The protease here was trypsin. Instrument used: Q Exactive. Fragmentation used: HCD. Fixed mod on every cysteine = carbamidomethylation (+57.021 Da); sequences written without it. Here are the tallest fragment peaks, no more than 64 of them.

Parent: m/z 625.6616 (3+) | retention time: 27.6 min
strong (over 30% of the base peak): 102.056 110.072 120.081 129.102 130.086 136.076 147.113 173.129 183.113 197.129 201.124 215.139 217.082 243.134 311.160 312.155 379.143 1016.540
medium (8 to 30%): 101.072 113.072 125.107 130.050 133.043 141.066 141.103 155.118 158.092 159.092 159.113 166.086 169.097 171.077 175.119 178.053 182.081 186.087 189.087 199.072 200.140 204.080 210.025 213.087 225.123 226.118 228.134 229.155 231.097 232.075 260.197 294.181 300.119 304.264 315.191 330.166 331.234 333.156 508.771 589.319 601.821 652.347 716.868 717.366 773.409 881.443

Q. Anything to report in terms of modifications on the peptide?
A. No modification to report.

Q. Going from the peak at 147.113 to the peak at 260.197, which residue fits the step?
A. The spacing of 113.084 matches leucine or isoleucine (L/I), whose residue mass is 113.084.

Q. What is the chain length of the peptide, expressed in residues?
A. The peptide is 17 residues long.

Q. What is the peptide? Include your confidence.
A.
  LSELETSVGQNKEEAIK | firm

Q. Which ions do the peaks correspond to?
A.
m/z 101.072: imm(Q)
m/z 102.056: imm(E)
m/z 129.102: y1-H2O+
m/z 130.086: y1-NH3+
m/z 147.113: y1+
m/z 173.129: a2+
m/z 183.113: b2-H2O+
m/z 201.124: b2+
m/z 260.197: y2+
m/z 312.155: b3-H2O+
m/z 330.166: b3+
m/z 331.234: y3+
m/z 508.771: y9++
m/z 589.319: y5+
m/z 601.821: y11++
m/z 652.347: y12++
m/z 716.868: y13++
m/z 717.366: y13++ M+1
m/z 773.409: y14++
m/z 881.443: y16++
m/z 1016.540: y9+

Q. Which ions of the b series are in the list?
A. b2 and b3.